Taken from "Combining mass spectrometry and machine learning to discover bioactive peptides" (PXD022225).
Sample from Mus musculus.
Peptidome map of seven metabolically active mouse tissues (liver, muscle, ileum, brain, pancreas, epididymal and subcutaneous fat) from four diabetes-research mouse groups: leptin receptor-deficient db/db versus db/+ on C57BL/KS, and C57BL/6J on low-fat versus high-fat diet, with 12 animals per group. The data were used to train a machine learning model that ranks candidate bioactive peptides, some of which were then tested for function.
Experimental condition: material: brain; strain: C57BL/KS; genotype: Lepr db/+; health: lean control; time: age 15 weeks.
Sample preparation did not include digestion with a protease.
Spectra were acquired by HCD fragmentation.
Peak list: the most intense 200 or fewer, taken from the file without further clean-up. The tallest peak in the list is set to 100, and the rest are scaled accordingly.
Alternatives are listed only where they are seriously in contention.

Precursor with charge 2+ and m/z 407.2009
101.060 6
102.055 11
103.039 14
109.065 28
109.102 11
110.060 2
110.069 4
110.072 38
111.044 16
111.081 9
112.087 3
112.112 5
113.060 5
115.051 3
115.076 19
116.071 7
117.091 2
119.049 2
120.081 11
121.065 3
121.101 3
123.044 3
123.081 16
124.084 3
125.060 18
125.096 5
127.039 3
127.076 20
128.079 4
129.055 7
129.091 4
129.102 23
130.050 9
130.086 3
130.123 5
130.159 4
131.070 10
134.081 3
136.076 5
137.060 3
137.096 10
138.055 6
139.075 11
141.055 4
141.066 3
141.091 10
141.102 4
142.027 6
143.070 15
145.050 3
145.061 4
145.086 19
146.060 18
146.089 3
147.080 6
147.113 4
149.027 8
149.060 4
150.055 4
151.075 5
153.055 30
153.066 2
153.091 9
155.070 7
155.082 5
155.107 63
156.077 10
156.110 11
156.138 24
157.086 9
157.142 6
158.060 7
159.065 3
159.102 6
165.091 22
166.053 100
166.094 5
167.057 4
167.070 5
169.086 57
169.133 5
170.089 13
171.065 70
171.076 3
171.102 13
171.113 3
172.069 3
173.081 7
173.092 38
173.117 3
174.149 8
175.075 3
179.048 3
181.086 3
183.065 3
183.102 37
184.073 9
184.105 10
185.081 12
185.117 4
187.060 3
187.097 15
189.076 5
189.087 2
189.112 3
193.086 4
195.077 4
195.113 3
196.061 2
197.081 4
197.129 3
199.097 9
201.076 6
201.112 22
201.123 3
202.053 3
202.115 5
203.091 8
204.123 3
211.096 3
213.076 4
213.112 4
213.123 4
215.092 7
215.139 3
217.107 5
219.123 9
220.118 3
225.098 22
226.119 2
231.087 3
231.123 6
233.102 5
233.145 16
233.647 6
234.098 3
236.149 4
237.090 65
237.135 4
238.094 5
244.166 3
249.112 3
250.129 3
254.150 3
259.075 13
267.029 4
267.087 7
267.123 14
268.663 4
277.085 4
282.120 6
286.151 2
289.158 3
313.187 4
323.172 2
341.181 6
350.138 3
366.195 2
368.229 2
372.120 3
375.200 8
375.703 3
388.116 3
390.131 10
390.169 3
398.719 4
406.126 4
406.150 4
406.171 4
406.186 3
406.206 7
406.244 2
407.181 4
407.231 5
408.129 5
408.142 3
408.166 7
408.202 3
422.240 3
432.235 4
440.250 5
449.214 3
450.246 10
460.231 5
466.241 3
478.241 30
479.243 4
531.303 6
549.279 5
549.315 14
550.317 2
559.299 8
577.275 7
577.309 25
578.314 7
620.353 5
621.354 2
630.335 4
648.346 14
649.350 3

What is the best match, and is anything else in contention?
HSGPVVAM(ox)
Chance of being right: 0.99

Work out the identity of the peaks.
  166.053 y1
  237.090 y2
  225.098 b2
  282.120 b3
  478.241 b5
  577.309 b6
  289.158 b6++
  648.346 b7
  102.055 y1-CH4SO
  173.092 y2-CH4SO
  181.086 b4-H2O++
  460.231 b5-H2O
  559.299 b6-H2O
  630.335 b7-H2O
  450.246 a5
  549.315 a6
  620.353 a7
  375.200 precursor-CH4SO++
  254.150 int(GPV)
  341.181 int(SGPV)
  110.072 imm(H)
  167.057 y1 M+1
  238.094 y2 M+1
  375.703 precursor-CH4SO++ M+1
  479.243 b5 M+1
  550.317 a6 M+1
  578.314 b6 M+1
  621.354 a7 M+1
  649.350 b7 M+1

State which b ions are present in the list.
b2, b3, b5, b6 and b7.

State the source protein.
Nucleoside diphosphate kinase A (Nme1, P15532), residues 69 to 76; the same sequence is also encoded elsewhere (other genes: 1).

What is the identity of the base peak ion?
The ion at m/z 166.053 is y1, corresponding to the last residue (M), charge 1+.